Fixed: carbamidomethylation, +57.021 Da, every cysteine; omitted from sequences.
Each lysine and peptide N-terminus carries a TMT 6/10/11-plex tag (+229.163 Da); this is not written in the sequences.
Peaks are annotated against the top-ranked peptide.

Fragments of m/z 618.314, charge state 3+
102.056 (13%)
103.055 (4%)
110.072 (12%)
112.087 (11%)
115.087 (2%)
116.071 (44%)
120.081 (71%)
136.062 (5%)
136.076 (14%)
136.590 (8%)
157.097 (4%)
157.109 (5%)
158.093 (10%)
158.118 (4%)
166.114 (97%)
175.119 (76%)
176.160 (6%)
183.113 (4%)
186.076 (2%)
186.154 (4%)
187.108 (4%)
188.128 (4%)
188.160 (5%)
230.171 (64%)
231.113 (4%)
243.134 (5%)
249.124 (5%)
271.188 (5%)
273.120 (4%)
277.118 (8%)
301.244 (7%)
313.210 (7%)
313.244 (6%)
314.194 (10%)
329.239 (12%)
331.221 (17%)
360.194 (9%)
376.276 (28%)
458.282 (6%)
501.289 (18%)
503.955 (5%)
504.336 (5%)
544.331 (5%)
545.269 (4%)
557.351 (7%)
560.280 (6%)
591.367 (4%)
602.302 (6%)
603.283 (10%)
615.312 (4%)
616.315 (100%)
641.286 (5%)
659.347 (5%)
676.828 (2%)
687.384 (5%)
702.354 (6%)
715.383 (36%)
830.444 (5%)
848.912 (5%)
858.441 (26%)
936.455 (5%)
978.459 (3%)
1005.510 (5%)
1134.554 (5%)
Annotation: 175.119 y1; 331.221 y2; 166.114 y2^2; 360.194 y6^2; 676.828 y11^2; 329.239 b1; 501.289 b3; 616.315 b4; 715.383 b5; 858.441 b6; 1005.510 b7; 1134.554 b8; 157.109 y1-H2O; 158.093 y1-NH3; 313.210 y2-H2O; 314.194 y2-NH3; 602.302 y5-H2O; 603.283 y5-NH3; 702.354 y6-NH3; 978.459 y8-NH3; 301.244 a1; 687.384 a5; 830.444 a6; 187.108 internal-VS; 243.134 internal-VE(me); 249.124 internal-FE-CO; 277.118 internal-FE; 102.056 imm E; 112.087 imm R-NH3; 120.081 imm F; 230.171 intact tag
Best hit: VGDDVE(me)FEVSSDRR, 0.90
Chemical formula: C75[13C]4H126N21[15N]O29; Theoretical neutral mass: 1851.9166 Da; Bond coverage: 9 of 13; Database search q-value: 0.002; From protein: Cold shock domain-containing protein E1 (Csde1, Q91W50); Organism: Mus musculus; Observed mass: 1851.920 Da; Order taken from the database: G2-D3, V9-D12

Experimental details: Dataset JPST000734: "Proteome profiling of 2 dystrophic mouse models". Sampled organism(s): Mus musculus. Recorded for this sample: strain: C57BL/6 background; material: tibialis anterior muscle; health: mixed: healthy and Duchenne muscular dystrophy models; multiplexed genotypes: wild type, mdx, mdx52 (3 mice each); fraction: IEF fraction 26. The enzyme used for digestion was trypsin. Instrument: Q Exactive (fragmentation by HCD).